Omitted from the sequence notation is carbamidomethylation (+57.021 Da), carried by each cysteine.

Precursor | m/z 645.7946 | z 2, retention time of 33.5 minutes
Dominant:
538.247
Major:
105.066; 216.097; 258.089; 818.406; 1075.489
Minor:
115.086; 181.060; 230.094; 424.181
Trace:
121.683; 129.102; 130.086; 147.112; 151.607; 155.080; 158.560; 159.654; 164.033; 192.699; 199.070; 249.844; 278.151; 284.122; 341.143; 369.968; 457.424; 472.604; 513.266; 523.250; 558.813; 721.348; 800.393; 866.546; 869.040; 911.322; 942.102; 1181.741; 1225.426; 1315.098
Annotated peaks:
129.102: y(1)-18
130.086: y(1)-17
147.112: y(1)
155.080: PG internal
199.070: b(2)-17
216.097: b(2)
230.094: PC-28 internal
258.089: PC internal
278.151: y(2)
284.122: PGE internal
341.143: PGEG internal
538.247: y(10)^2
721.348: y(7)
800.393: y(8)-18
818.406: y(8)
1075.489: y(10)
Peptide candidates:
1. SQPCPGEGTVMK: 90%
Mods: only the fixed ones; Chemical formula: C52H87N15O19S2; Monoisotopic mass: 1289.5744 Da; Precursor mass error: +0.2 ppm; Share of listed intensity explained: 66%; Protein match: Flavin-containing monooxygenase (Bm4677, A0A1I9G1F3); Taxon: Brugia malayi; Order not shown by the fragments: S1-Q2, P3-C4, G6-V10

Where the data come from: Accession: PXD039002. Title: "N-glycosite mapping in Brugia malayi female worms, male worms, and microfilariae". Biological source: Brugia malayi. Worm lysis in SDS/DTT, FASP trypsin digestion, optional Fbs1-GYR N-glycopeptide enrichment, PNGase F deglycosylation in 18O water; nanoLC C18 (Aurora 25 cm) 180 min gradient, Q Exactive, top-10 stepped-energy HCD, technical triplicates. Recorded for this sample: material: whole worms; time: adult female; treatment: PNGase F deglycosylation in 18O water; extract: total tryptic peptides (no enrichment). For digestion, trypsin was used. Fragmentation by HCD; spectra measured on Q Exactive.